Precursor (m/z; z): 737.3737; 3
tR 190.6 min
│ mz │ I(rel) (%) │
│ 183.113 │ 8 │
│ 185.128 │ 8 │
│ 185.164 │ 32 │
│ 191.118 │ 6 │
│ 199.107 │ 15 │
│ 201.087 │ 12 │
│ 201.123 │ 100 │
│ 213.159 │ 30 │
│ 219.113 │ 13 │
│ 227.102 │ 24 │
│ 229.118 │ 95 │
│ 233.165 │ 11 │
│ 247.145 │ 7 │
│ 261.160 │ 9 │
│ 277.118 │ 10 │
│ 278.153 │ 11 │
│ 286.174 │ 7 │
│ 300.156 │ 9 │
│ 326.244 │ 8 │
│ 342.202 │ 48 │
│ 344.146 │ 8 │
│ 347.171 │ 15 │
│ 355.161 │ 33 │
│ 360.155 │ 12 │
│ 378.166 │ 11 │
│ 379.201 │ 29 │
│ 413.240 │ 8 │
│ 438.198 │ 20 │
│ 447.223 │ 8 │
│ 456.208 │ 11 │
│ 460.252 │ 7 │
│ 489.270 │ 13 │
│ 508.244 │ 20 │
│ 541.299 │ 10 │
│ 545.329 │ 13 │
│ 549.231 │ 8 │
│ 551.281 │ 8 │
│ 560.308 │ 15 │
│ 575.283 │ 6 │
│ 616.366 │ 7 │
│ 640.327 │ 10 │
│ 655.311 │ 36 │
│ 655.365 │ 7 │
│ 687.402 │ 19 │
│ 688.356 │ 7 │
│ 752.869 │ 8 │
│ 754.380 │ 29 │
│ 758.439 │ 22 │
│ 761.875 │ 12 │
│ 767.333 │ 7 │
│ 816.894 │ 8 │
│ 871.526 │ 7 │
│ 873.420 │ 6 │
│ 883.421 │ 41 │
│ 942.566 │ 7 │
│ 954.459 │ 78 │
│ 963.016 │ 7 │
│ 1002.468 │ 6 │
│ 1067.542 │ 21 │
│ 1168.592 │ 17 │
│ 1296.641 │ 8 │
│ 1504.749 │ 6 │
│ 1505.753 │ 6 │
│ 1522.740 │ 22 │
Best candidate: DLIFAQPEQTLAEVFETMK [confident, 99%]
Modifications: none
Elemental formula: C100H156N22O32S
Backbone bonds with an ion: 15 of 18
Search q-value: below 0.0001
Taxon: Chlorobaculum tepidum
Measured neutral mass: 2209.099 Da
Order not shown by the fragments: D1-L2, P7-E8, M18-K19
Peak labels:
- int. LA, 185.128
- int. FA-CO, 191.118
- int. PE-CO, 199.107
- int. AE, 201.087
- a2, 201.123
- int. FA, 219.113
- int. PE, 227.102
- b2, 229.118
- int. IF-CO, 233.165
- int. VF, 247.145
- int. IF, 261.160
- int. FE, 277.118
- y2, 278.153
- int. TLA, 286.174
- int. AEV, 300.156
- b3, 342.202
- int. FAQ, 347.171
- int. QPE, 355.161
- int. FET-H2O, 360.155
- int. FET, 378.166
- y3, 379.201
- int. LAEV, 413.240
- int. AEVF, 447.223
- int. PEQT, 456.208
- int. IFAQ, 460.252
- b4, 489.270
- y4, 508.244
- b5, 560.308
- int. PEQTLA, 640.327
- y5, 655.311
- y13-H2O^2, 752.869
- y6, 754.380
- y13^2, 761.875
- y14-H2O^2, 816.894
- y7, 883.421
- y8, 954.459
- y9, 1067.542
- y10, 1168.592
- y11, 1296.641
- y13, 1522.740

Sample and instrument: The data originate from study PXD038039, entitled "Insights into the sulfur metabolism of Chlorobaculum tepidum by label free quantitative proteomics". Source organism: Chlorobaculum tepidum TLS. Sample conditions: material: whole cell lysate; time: 20 hours post incubation. Cleaved with trypsin. Ions fragmented via HCD.